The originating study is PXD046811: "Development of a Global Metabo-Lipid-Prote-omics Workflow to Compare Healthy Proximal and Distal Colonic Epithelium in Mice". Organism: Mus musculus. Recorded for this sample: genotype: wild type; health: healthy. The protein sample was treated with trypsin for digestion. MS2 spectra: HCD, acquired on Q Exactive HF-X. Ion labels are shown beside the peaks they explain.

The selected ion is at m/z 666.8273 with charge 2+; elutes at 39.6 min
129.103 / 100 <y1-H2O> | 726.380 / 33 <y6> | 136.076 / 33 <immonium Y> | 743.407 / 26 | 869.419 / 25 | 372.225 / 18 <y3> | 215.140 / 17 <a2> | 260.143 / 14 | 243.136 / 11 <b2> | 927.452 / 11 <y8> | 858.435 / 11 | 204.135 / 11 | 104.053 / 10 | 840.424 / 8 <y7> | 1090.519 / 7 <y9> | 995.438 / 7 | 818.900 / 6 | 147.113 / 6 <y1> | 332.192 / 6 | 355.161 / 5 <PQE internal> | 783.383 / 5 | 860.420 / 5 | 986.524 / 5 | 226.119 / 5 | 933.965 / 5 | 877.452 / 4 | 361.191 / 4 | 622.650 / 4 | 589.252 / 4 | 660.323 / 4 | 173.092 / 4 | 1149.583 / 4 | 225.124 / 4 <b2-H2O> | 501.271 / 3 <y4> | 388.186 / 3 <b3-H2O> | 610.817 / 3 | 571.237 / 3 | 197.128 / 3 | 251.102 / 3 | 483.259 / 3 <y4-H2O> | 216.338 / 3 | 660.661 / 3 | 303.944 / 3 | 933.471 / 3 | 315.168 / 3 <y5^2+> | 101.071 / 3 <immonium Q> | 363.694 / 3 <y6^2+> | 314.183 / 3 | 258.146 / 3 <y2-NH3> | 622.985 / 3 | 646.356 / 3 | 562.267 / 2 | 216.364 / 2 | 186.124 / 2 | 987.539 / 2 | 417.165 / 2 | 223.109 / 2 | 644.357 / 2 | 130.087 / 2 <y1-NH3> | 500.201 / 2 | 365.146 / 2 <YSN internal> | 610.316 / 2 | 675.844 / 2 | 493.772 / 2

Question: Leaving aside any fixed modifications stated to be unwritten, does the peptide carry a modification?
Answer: Modifications to report: none.

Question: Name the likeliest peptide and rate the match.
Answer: ELYSNPQEPQK (very high)
Apparently also in the isolation window: MKTATDEAYKDPSNLQGK, charge 3, m/z 666.33; its peaks: y2 (204.135), b2 (260.143), y3 (332.192), b3 (361.191), y6 (646.356), y7 (743.407), y8 (858.435), y9 (986.524)